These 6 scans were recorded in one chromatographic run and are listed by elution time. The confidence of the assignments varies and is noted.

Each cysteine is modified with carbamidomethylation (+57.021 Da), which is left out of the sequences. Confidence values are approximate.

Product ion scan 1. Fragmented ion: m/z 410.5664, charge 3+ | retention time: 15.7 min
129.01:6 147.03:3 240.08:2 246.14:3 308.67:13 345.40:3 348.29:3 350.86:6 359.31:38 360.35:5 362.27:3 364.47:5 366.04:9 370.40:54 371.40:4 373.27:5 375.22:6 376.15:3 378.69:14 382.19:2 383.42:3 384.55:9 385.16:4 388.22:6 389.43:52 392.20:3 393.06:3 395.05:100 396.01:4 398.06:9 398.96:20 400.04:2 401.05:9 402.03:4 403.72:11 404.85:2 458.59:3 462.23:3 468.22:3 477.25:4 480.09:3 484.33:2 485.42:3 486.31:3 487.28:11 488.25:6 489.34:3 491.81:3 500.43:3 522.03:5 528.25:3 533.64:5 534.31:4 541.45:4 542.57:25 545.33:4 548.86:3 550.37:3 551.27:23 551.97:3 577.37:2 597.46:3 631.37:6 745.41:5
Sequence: KQVEEAERLK - very high
Error: -0.1 ppm
Cleavages seen: 6 of 9
Measured neutral mass: 1228.677 Da
Labelled peaks:
y1 147.03
y5 2+ 308.67
b7-H2O 2+ 398.96
y8 2+ 487.28
b9 2+ or y9-H2O 2+ 542.57
y4 545.33
y9 2+ 551.27
y6 745.41

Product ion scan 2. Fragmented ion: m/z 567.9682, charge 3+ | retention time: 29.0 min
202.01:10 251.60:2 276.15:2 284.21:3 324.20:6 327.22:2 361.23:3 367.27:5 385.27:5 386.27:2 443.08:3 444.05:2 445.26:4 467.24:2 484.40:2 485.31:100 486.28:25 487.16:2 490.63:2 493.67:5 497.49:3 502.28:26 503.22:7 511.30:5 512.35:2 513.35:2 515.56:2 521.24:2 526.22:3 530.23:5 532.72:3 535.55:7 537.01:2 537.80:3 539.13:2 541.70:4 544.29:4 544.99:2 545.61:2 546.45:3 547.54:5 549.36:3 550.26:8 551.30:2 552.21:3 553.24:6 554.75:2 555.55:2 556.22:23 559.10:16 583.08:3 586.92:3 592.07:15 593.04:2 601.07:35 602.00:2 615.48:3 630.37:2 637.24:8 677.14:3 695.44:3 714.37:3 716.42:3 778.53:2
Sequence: KHLAQGSYTTLPETR - high
Error: -1.1 ppm
Cleavages seen: 4 of 14
Measured neutral mass: 1700.883 Da
Labelled peaks:
y2 276.15
y4 502.28
y4 iso1 503.22
b11-H2O 2+ 592.07
b11 2+ 601.07
y5 615.48
y6 716.42

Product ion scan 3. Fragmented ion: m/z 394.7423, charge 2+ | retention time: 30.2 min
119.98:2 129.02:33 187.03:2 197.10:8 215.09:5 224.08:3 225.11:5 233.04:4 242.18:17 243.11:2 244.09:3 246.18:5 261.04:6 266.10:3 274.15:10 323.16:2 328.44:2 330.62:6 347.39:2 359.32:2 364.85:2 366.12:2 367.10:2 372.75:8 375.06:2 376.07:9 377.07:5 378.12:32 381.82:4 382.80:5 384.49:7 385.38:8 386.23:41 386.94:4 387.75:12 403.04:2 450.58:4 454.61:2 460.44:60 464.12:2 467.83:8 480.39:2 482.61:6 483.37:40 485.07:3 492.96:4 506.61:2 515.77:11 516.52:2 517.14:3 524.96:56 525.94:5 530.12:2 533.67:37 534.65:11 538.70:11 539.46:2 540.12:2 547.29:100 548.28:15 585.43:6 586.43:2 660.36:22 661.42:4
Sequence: unknown
Measured neutral mass: 787.470 Da

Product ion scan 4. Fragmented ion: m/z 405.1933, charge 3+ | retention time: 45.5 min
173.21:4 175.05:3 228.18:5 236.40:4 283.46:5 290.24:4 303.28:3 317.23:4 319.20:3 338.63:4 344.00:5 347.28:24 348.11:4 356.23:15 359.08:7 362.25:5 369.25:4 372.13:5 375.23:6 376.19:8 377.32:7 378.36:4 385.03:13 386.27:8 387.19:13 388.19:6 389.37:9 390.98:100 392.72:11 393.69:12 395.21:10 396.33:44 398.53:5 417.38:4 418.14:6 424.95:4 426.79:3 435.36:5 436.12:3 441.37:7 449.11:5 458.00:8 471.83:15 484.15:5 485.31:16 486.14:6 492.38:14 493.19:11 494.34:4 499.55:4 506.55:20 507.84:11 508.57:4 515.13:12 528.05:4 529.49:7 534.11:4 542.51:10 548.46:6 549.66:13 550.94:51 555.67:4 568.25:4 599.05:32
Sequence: unidentified
Measured neutral mass: 1212.558 Da

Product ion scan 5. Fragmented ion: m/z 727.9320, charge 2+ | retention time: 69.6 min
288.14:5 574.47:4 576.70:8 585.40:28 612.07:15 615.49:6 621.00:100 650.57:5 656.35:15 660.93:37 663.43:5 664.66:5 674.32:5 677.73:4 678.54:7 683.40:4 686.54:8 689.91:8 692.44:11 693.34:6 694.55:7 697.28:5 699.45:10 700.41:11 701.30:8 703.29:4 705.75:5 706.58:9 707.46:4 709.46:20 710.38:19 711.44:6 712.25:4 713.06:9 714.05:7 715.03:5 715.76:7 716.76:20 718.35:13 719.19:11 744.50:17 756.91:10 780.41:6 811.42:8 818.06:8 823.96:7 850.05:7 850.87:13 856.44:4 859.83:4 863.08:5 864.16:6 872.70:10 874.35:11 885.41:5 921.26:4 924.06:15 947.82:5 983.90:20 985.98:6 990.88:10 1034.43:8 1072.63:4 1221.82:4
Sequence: VDAPSLKGLINLSK - very high
Error: -0.7 ppm
Cleavages seen: 8 of 13
Measured neutral mass: 1453.849 Da
Labelled peaks:
y5 574.47
y11 2+ 585.40
y12 2+ 621.00
y13 2+ 678.54
a7 683.40
y7 744.50
y8 872.70
y10 1072.63
b12 1221.82

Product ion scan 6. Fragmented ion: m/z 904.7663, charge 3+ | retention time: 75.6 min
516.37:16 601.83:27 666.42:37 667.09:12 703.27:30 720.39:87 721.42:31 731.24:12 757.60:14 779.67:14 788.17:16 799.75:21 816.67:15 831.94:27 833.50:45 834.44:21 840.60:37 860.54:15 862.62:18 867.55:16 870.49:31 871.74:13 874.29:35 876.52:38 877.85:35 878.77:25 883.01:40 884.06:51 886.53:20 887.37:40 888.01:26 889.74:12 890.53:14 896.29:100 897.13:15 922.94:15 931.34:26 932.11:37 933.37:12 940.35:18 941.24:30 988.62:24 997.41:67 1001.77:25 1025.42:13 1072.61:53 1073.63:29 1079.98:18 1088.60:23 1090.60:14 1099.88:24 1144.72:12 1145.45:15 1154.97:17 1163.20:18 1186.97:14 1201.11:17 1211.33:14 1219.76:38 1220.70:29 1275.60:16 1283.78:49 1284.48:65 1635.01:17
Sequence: EFEMSNLQSKIEDEQALGM[Oxidation]QLQK - very high
Error: -0.4 ppm
Cleavages seen: 10 of 22
Measured neutral mass: 2711.277 Da
Labelled peaks:
y4 516.37
y12 2+ or y6-NH3 703.27
y6 720.39
y6 iso1 721.42
b14-H2O 2+ 831.94
y7 833.50
y7 iso1 834.44
b14 2+ 840.60
y15 2+ 867.55
y8-H2O 886.53
y16 2+ or b16-H2O 2+ 931.34
b16 2+ 940.35
b17 2+ 997.41
b18 2+ 1025.42
y19 2+ 1088.60
b20 2+ 1163.20
b21 2+ 1219.76
b22 2+ 1283.78

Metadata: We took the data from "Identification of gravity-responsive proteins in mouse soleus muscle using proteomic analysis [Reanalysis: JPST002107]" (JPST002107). The sample material stems from Mus musculus. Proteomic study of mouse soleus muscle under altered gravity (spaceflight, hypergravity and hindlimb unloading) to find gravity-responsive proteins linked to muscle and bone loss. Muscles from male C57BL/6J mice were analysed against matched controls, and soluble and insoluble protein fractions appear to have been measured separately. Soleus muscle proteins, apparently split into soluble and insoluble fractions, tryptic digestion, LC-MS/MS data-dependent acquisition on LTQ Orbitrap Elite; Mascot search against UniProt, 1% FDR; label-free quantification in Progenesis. The digestion used trypsin. Fragmentation by CID; spectra measured on LTQ Orbitrap Elite. Fragments were measured at unit resolution, so match them within 0.5 m/z.